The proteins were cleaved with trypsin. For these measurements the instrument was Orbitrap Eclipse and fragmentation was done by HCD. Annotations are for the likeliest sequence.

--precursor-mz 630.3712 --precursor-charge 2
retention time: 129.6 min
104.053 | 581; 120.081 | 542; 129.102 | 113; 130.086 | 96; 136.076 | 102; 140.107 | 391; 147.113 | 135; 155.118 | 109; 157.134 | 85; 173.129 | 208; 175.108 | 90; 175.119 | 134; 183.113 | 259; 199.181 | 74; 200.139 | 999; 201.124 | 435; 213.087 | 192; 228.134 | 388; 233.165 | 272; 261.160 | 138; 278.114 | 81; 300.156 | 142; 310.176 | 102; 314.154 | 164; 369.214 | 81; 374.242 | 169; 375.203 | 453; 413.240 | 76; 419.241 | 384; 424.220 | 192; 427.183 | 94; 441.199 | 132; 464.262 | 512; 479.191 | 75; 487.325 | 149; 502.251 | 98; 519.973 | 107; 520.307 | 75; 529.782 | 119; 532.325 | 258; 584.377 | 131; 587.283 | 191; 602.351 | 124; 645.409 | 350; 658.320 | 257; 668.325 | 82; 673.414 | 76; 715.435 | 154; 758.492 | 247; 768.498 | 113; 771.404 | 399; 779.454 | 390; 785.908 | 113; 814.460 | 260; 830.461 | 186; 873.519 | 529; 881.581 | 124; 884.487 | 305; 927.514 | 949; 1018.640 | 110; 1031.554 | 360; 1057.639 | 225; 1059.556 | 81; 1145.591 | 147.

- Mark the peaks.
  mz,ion
175.119,y1 +R
419.241,y3 +PF
532.325,y4 +L
645.409,y5 +I
758.492,y6 +I
873.519,y7 +D
1057.639,y8 +K[Propionyl]
502.251,b4
369.214,b3-H2O
175.108,a2
120.081,immonium F

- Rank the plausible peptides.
  TTK[Propionyl]DIILPFR
Confidence: 90%

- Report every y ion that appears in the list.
  y1, y3, y4, y5, y6, y7 and y8.

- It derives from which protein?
  AP-2 complex subunit mu (AP2M1, Q96CW1, Homo sapiens), residues 279 to 288.

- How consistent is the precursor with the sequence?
  Theory gives m/z 630.3715; the error is then -0.5 ppm.